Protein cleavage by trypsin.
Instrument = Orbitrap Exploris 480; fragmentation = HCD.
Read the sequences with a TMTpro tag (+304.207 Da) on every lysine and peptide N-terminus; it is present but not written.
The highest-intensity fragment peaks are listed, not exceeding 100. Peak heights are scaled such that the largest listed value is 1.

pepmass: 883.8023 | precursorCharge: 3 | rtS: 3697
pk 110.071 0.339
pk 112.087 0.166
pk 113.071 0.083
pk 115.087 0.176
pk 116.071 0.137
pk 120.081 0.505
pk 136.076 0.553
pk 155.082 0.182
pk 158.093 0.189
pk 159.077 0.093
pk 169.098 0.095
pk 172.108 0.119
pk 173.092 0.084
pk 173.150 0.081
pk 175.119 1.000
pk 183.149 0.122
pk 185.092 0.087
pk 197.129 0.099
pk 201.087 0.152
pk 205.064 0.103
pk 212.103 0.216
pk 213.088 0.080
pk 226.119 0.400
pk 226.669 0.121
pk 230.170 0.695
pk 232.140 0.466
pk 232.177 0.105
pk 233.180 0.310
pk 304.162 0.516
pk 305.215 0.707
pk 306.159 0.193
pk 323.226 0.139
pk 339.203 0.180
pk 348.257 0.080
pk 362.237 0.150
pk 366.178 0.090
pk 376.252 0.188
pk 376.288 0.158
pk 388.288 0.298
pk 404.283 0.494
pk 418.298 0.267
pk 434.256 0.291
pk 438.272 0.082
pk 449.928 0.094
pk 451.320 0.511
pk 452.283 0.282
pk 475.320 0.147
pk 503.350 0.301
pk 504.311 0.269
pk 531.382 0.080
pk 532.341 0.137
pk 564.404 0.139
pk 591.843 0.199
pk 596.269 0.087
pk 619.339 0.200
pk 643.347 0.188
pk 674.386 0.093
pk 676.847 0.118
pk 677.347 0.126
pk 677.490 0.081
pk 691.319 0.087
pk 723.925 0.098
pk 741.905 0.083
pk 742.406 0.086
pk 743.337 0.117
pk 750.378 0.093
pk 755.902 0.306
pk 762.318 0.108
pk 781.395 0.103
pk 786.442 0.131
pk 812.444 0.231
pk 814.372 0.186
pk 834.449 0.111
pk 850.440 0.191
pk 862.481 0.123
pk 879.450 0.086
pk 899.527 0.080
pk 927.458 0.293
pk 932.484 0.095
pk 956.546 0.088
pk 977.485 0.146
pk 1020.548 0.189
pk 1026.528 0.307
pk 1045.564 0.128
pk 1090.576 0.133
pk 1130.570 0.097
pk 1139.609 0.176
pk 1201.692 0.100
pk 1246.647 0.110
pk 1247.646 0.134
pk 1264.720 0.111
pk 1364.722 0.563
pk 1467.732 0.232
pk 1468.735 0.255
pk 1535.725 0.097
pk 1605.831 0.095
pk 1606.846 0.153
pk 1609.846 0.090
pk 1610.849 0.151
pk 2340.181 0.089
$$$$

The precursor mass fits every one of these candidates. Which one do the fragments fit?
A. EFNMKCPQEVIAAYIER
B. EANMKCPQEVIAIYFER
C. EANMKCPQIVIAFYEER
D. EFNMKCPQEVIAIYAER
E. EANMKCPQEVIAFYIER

C, peptide EANMKCPQIVIAFYEER. Matched b and y ion counts: 3 for A, 12 for B, 17 for C, 3 for D and 11 for E.

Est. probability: 99%
Explained peaks:
m/z 112.087: imm. R-NH3
m/z 120.081: imm. F
m/z 136.076: imm. Y
m/z 158.093: y1-NH3
m/z 175.119: y1
m/z 304.162: y2
m/z 305.215: cleaved tag
m/z 339.203: int PQI
m/z 434.256: b1
m/z 438.272: int PQIV
m/z 591.843: b5^2
m/z 596.269: y4
m/z 619.339: b3
m/z 643.347: b6^2
m/z 743.337: y5
m/z 750.378: b4
m/z 755.902: b8^2
m/z 812.444: b9^2
m/z 814.372: y6
m/z 927.458: y7
m/z 1026.528: y8
m/z 1139.609: y9
m/z 1364.722: y11
m/z 1467.732: y12
m/z 1468.735: y12 iso1
m/z 1606.846: b9-NH3